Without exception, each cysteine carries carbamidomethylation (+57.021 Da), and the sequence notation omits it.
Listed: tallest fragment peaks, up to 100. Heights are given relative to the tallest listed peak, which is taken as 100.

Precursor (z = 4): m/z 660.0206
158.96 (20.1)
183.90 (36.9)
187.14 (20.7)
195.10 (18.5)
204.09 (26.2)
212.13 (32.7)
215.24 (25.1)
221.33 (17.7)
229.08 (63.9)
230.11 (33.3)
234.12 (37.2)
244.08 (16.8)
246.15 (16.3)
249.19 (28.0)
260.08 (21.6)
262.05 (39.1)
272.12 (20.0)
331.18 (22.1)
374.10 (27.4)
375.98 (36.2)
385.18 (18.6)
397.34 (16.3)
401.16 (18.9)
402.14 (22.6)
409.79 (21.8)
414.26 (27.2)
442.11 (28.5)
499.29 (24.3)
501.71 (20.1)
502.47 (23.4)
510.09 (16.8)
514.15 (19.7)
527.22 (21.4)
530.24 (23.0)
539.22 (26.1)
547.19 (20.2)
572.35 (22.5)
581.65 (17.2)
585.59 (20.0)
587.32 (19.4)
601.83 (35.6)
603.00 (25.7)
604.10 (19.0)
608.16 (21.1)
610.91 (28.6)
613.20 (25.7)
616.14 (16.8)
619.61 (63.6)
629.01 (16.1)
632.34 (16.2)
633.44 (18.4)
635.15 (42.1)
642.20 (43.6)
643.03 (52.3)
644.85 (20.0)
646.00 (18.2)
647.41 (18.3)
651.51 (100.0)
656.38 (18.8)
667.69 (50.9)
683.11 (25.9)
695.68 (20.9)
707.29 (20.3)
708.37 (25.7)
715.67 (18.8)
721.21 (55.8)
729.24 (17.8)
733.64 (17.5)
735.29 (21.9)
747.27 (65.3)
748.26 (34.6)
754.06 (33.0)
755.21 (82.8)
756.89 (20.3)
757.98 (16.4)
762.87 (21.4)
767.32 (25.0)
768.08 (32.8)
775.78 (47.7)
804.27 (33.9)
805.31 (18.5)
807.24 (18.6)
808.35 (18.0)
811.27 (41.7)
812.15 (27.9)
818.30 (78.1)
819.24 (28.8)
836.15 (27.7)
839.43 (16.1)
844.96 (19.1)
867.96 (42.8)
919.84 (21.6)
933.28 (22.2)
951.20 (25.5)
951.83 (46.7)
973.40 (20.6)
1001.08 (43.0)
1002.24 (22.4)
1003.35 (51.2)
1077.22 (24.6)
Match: NNFTCVACHPTEDCIASGHM(ox)DGK (99%)
Theoretical neutral mass: 2636.0512 Da
Mass error: +0.8 ppm
Explained intensity: 19%
Bonds covered: 10 of 22
From protein: WD repeat-containing protein 75 (WDR75, Q8IWA0)
Location: 204-226
Residues the ladder does not order: C8-H9, P10-I15, S17-D21, G22-K23
Peaks accounted for: [(204.09, "y2"), (229.08, "b2"), (375.98, "b3"), (721.21, "y19+++"), (729.24, "y7-H2O"), (747.27, "y7"), (748.26, "y7 isotope"), (767.32, "y14++"), (807.24, "b7"), (818.30, "y8"), (819.24, "y8 isotope"), (951.83, "y17++"), (1001.08, "y18++")]

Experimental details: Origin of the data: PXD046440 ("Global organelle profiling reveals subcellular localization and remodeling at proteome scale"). The study covers Homo sapiens and Human coronavirus OC43. Experimental condition: strain: HEK293; material: cells. The digestion used trypsin. Tandem mass spectra were obtained on Orbitrap Fusion Lumos by means of HCD fragmentation. Low-resolution MS/MS; allow 0.5 m/z on fragment masses.